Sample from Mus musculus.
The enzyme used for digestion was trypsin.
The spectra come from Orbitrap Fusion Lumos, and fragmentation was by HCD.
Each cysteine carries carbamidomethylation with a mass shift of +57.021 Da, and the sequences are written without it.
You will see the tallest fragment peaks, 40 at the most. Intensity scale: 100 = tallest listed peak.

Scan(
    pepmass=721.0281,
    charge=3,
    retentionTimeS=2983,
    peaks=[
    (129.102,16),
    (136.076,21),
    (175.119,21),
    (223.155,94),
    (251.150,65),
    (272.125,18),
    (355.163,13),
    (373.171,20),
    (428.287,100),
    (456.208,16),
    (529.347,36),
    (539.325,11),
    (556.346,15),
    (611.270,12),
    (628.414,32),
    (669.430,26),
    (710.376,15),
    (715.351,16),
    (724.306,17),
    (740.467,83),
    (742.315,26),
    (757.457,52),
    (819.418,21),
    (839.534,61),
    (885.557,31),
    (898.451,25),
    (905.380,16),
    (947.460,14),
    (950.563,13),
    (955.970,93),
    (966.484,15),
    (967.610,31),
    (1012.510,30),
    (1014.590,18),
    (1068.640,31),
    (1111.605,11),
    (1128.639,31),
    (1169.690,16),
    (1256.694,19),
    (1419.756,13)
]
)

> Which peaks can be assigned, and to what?
136.076 -> imm Y, 175.119 -> y1, 223.155 -> a2, 251.150 -> b2, 529.347 -> y5, 611.270 -> b6, 628.414 -> y6, 710.376 -> y12^2, 715.351 -> prec-NH3^3, 724.306 -> b7-H2O, 742.315 -> b7, 757.457 -> y7, 819.418 -> y14^2, 885.557 -> y8, 898.451 -> y16^2, 905.380 -> b8, 947.460 -> y17-NH3^2, 955.970 -> y17^2, 1012.510 -> y18^2, 1014.590 -> y9, 1111.605 -> y10-NH3, 1128.639 -> y10, 1256.694 -> y11, 1419.756 -> y12

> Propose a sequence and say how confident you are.
HIDSASMYQNEKEVGLAIR (0.99)
Apparently also in the isolation window: GDVTTQVALQPALK, charge 2, m/z 720.90; its peaks: 272.125 -> b3, 373.171 -> b4, 428.287 -> y4, 556.346 -> y5, 669.430 -> y6, 740.467 -> y7, 839.534 -> y8, 1068.640 -> y10, 1169.690 -> y11